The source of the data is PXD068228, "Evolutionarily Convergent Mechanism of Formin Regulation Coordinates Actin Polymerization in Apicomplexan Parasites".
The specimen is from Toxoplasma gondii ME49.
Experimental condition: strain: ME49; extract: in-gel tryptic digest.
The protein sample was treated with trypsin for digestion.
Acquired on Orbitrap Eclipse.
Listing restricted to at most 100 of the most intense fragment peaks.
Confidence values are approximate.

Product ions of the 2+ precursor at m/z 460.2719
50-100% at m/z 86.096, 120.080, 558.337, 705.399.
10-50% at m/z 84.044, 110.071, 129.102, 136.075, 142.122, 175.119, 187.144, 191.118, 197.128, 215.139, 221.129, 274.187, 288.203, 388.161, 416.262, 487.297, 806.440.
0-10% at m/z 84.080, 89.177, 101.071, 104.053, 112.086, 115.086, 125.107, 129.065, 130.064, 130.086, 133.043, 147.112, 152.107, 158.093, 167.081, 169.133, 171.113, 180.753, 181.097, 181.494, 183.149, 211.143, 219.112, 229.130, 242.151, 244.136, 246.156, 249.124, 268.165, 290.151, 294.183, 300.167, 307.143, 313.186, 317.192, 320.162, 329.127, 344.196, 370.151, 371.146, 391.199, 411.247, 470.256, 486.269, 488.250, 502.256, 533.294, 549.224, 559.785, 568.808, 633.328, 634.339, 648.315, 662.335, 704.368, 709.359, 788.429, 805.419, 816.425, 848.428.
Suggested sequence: LTFAAVAAR
Match confidence: near certain
Other contenders: none in contention
Mods: none; Molecular formula: C42H70N12O11; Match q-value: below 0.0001; Protein's organism: Toxoplasma gondii; Observed mass: 918.529 Da
Ion assignments: 175.119 -> y1 +R | 246.156 -> y2 +A | 317.192 -> y3 +A | 416.262 -> y4 +V | 487.297 -> y5 +A | 558.337 -> y6 +A | 705.399 -> y7 +F | 806.440 -> y8 +T | 215.139 -> b2 +LT | 158.093 -> y1-NH3 | 229.130 -> y2-NH3 | 300.167 -> y3-NH3 | 788.429 -> y8-H2O | 197.128 -> b2-H2O | 344.196 -> b3-H2O | 486.269 -> b5-H2O | 187.144 -> a2 | 171.113 -> int. AV | 191.118 -> int. FA-CO | 219.112 -> int. FA | 221.129 -> int. TF-CO | 242.151 -> int. AAV | 249.124 -> int. TF | 290.151 -> int. FAA | 313.186 -> int. AAVA | 320.162 -> int. TFA | 391.199 -> int. TFAA | 86.096 -> immonium L/I | 112.086 -> immonium R-NH3 | 120.080 -> immonium F